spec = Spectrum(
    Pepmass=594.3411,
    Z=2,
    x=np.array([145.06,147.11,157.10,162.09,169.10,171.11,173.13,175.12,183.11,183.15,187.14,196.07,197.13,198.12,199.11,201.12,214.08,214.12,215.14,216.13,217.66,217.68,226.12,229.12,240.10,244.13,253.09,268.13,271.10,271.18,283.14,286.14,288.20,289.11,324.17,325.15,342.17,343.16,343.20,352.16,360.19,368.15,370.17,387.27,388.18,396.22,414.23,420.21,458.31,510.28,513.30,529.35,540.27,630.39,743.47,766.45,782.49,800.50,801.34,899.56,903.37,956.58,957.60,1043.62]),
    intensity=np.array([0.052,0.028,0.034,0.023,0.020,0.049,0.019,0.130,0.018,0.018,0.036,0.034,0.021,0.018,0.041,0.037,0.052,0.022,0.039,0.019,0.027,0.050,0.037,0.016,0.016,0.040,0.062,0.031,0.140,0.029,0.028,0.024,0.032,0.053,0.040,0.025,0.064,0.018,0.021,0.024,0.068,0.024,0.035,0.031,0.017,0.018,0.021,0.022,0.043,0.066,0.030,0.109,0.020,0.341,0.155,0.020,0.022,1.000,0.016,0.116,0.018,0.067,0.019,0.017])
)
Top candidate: GSSGVGLTAAVLR
Assignment confidence: 99%
Mods: none | Molecular formula: C50H90N16O17 | Theoretical neutral mass: 1186.6670 Da | Mass error: +0.6 ppm | Matched intensity: 75% | Bond coverage: 11 of 12 | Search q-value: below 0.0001 | Species: Homo sapiens | Order taken from the database: G1-S2
Peaks accounted for:
145.06 b2
157.10 internal GV
171.11 internal GL
175.12 y1
187.14 internal LT-CO
197.13 internal LT-H2O
214.08 b3-H2O
214.12 internal GVG
215.14 internal LT
226.12 internal SGV-H2O
244.13 internal SGV
271.10 b4-H2O
271.18 y2-NH3
288.20 y2
289.11 b4
360.19 a5
370.17 b5-H2O
387.27 y3
388.18 b5
458.31 y4
513.30 y11-H2O^2
529.35 y5
540.27 b7-H2O
630.39 y6
743.47 y7
782.49 y8-H2O
800.50 y8
899.56 y9
956.58 y10
1043.62 y11

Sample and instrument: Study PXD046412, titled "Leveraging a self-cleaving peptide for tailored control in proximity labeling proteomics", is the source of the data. Source species: Homo sapiens. Sample details: material: cells; extract: streptavidin pull-down of biotinylated proteins. The protein sample was treated with trypsin for digestion. Data were collected on Q Exactive HF. The software merged each recognised isotope cluster into one peak at charge 1.